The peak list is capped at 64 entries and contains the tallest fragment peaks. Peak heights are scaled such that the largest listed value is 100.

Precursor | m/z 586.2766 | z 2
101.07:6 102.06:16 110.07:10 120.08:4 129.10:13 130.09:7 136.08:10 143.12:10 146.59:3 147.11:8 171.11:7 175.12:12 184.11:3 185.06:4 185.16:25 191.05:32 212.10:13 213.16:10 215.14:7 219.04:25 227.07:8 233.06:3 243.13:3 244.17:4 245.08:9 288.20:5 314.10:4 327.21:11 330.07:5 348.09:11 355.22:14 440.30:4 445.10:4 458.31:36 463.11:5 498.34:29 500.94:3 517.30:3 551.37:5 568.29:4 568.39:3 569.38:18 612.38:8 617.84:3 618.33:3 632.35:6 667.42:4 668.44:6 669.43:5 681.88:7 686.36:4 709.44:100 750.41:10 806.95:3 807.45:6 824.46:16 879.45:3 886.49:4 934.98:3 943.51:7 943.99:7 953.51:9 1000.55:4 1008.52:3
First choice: DCEDPNPLIR
Certainty: high, 99%
Other possibilities: none
PTMs: none
Molecular formula: C48H78N14O18S
Calculated monoisotopic mass: 1170.5339 Da
Error: +4.0 ppm
Backbone bonds with an ion: 7 of 9
Measured neutral mass: 1170.539 Da
Order taken from the database: D1-C2, P7-L8
Interpreted peaks:
102.06,immonium E
175.12,y1
184.11,int(PN-CO)
191.05,a2
212.10,int(PN)
219.04,b2
227.07,int(ED-H2O)
233.06,int(CE)
245.08,int(ED)
288.20,y2
330.07,b3-H2O
348.09,b3
355.22,y6^2
445.10,b4-H2O
463.11,b4
498.34,y4
612.38,y5
709.44,y6
824.46,y7
953.51,y8

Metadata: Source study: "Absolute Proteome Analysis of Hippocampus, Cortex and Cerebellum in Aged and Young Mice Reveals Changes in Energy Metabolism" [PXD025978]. Sample source (organism): Mus musculus. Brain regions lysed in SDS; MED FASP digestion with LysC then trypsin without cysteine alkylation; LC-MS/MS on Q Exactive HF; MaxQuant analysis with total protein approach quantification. Conditions of this sample: strain: C57BL/10J; extract: SDS lysate, MED FASP LysC and trypsin digest. Protein cleavage by trypsin. The mass spectrometer used was Q Exactive HF, with HCD as the fragmentation method.